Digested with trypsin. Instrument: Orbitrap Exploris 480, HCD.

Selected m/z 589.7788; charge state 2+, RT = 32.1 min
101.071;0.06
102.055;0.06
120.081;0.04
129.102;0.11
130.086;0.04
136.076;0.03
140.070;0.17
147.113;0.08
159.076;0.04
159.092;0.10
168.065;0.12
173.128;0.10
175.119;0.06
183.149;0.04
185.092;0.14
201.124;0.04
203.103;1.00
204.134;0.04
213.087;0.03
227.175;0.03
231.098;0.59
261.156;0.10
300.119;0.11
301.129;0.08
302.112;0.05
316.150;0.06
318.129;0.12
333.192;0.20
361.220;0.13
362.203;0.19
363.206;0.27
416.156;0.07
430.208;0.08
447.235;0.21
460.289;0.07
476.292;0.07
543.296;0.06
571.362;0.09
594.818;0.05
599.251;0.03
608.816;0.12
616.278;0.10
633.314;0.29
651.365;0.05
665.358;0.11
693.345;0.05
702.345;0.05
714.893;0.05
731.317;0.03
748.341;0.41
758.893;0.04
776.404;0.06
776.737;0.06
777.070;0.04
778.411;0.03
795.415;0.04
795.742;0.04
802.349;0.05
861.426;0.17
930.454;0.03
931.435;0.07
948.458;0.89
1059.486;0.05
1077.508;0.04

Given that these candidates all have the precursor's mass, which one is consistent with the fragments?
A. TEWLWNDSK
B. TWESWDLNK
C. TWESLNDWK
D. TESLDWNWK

Chosen: D (TESLDWNWK). The matched b and y ions number 4 for A, 3 for B, 3 for C and 10 for D.

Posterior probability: 99%
Identified fragments: 102.06 imm(E) | 129.10 y1-H2O | 130.09 y1-NH3 | 147.11 y1 | 159.09 imm(W) | 173.13 internal SL-CO | 201.12 internal SL | 203.10 a2 | 213.09 b2-H2O | 231.10 b2 | 300.12 b3-H2O | 301.13 internal WN | 302.11 internal DW | 316.15 internal SLD | 318.13 b3 | 333.19 y2 | 416.16 internal DWN | 430.21 y3-NH3 | 447.24 y3 | 633.31 y4 | 731.32 y5-NH3 | 748.34 y5 | 861.43 y6 | 930.45 y7-H2O | 931.44 y7-NH3 | 948.46 y7 | 1059.49 y8-H2O | 1077.51 y8